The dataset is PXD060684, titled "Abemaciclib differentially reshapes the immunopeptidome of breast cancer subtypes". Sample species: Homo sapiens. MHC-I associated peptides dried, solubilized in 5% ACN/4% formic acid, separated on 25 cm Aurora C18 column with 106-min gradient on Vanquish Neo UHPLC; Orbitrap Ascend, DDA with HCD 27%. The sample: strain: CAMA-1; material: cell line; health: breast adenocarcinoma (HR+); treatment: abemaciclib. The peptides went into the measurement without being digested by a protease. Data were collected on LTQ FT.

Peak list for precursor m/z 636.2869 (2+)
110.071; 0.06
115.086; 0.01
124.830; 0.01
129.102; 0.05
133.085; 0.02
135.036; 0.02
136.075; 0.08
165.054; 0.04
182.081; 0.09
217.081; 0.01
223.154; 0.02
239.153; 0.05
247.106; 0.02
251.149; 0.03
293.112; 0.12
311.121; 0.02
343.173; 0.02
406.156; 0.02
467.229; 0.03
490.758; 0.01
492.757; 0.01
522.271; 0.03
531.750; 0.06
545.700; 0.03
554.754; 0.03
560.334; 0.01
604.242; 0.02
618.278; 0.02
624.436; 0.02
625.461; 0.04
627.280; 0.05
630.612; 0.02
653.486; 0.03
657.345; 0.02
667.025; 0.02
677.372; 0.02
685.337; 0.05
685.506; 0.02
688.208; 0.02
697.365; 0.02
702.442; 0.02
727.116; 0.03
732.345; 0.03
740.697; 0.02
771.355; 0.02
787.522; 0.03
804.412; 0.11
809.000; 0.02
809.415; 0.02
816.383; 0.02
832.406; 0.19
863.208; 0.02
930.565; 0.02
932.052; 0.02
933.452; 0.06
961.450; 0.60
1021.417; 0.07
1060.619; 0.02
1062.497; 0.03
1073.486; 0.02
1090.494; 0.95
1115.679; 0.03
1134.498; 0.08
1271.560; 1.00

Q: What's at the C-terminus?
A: Residue: tyrosine (Y).

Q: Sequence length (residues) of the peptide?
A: Length: 9 residues.

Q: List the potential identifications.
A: HLRDYFEEY, high, 99%

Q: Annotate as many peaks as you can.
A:
1271.560  precursor
1090.494  b8
961.450  b7
832.406  b6
293.112  y2-H2O
804.412  a6
182.081  y1
136.075  Y immonium
1134.498  y8
1021.417  y7
110.071  H immonium
933.452  a7
627.280  precursor-H2O++
685.337  b5
251.149  b2
1062.497  a8
522.271  b4
343.173  b5++
657.345  a5
406.156  int(FEE)
223.154  a2
311.121  y2

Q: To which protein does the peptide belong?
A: Heterogeneous nuclear ribonucleoproteins A2/B1 (HNRNPA2B1, P22626), residues 127 to 135.